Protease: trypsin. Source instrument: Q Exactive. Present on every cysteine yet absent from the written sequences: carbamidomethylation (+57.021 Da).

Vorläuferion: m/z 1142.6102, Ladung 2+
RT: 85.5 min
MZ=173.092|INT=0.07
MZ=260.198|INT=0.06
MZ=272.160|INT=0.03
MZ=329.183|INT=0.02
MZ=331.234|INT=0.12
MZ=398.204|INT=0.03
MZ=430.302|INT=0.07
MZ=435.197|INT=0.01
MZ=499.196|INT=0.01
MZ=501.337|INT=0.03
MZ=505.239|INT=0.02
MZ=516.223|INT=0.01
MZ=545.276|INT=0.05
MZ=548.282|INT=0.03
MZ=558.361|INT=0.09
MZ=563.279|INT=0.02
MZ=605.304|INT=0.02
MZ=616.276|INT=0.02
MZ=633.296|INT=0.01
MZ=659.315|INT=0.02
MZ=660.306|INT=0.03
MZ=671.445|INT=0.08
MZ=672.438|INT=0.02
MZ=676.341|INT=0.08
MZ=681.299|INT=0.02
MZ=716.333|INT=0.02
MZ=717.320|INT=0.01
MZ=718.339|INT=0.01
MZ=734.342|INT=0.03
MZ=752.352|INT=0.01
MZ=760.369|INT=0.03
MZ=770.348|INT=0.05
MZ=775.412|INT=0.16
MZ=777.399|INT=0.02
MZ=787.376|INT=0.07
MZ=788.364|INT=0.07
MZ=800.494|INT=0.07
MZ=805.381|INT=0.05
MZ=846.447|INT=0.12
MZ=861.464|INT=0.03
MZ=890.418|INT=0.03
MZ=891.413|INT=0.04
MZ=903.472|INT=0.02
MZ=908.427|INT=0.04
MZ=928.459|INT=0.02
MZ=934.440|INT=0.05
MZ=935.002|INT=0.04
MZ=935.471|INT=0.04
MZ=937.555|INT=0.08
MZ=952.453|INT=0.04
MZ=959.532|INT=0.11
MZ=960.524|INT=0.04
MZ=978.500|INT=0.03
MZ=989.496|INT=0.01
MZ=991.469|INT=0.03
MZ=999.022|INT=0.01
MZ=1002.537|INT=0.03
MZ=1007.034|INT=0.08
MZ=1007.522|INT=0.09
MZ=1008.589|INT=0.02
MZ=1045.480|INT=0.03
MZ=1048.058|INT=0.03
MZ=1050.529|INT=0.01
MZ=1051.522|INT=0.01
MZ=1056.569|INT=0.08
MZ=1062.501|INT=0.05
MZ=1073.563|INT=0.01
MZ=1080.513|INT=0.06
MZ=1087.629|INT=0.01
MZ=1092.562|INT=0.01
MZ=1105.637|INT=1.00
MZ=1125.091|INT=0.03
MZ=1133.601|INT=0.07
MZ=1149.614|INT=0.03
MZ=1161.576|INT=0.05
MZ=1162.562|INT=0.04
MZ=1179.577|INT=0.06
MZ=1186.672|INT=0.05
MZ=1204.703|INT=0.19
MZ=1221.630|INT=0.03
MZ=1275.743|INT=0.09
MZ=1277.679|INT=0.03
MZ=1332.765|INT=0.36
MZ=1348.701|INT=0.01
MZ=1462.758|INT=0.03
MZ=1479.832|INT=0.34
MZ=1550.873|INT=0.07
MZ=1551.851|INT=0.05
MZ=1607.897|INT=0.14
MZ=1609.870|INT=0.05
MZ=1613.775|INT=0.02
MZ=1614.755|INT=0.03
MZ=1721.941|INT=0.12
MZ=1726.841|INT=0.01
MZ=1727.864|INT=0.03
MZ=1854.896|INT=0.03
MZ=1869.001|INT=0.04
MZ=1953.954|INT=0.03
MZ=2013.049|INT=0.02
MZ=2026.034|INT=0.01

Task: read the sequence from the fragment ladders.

Neutral precursor mass: 2283.206 Da, from m/z 1142.6102 at charge 2+.

y ions: C-terminus first, starting mass water plus a proton (19.018):
y2 260.198: +241.180 = perhaps K + L/I (order unknown)
y3 331.234: +71.036 = A
y4 430.302: +99.068 = V
y5 501.337: +71.035 = A
y6 558.361: +57.024 = G
y7 671.445: +113.084 = L/I
y8 800.494: +129.049 = E
y9 937.555: +137.061 = H
y10 1008.589: +71.034 = A
y11 1105.637: +97.048 = P
y12 1204.703: +99.066 = V
y13 1275.743: +71.040 = A
y14 1332.765: +57.022 = G
y15 1479.832: +147.067 = F
y16 1550.873: +71.041 = A
y17 1607.897: +57.024 = G
y18 1721.941: +114.044 = N
y19 1869.001: +147.060 = F
y21 2013.049: +144.048 = perhaps G + S (order unknown)
Taking the last y ion from MH+ leaves 271.16 = residues not identified by this step

b series, reading in from the N-terminus, initial value a proton (1.007):
b2 173.092: +172.085 = perhaps A + T (order unknown)
b3 272.160: +99.068 = V
b4 329.183: +57.023 = G
b6 563.279: +234.096 = perhaps A + Y, or F + S, or H + P (order unknown)
b8 734.342: +171.063 = perhaps G + N (order unknown)
b9 805.381: +71.039 = A
b10 952.453: +147.072 = F
b? 1080.513: +128.060 = perhaps Q, or A + G (order unknown)
b? 1179.577: +99.064 = V
b? 1613.775: +434.198 = residues not identified by this step
b? 1726.841: +113.066 = L/I
b? 1854.896: +128.055 = perhaps Q, or A + G (order unknown)
b? 1953.954: +99.058 = V
Between the last b ion and the whole peptide (MH+ - H2O): 312.25 = residues not identified by this step

The complement of y 1869.001 lies 87.04 from b 329.183: S

Sequence with mass gaps: <gap 172.085>VGSFNGAFGAVPAHELGAVA<gap 241.180>. Leu and Ile weigh the same, so both are written L.

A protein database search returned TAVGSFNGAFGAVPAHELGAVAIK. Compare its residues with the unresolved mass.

172.085: TA, 172.085 by calculation
241.180: IK, 241.179 by calculation
Total: 2283.201 Da calculated, 2283.206 Da from the precursor.

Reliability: 0.99
Matched peaks:
260.20 y2
331.23 y3
430.30 y4
501.34 y5
558.36 y6
671.45 y7
800.49 y8
937.56 y9
1008.59 y10
1105.64 y11
1204.70 y12
1275.74 y13
1332.77 y14
1479.83 y15
1550.87 y16
1607.90 y17
1721.94 y18
861.46 y18(2+)
1869.00 y19
935.00 y19(2+)
2013.05 y21
1007.03 y21(2+)
1056.57 y22(2+)
173.09 b2
272.16 b3
329.18 b4
563.28 b6
734.34 b8
805.38 b9
952.45 b10
1080.51 b12
1179.58 b13
1613.78 b17
1726.84 b18
1854.90 b20
1953.95 b21
1087.63 y11-H2O
1048.06 y22-NH3(2+)
398.20 b5-H2O
545.28 b6-H2O
659.32 b7-H2O
660.31 b7-NH3
716.33 b8-H2O
717.32 b8-NH3
787.38 b9-H2O
788.36 b9-NH3
934.44 b10-H2O
991.47 b11-H2O
1062.50 b12-H2O
1161.58 b13-H2O
1162.56 b13-NH3
1133.60 precursor-H2O(2+)
435.20 internal-PAHE
548.28 internal-PAHEL
605.30 internal-PAHELG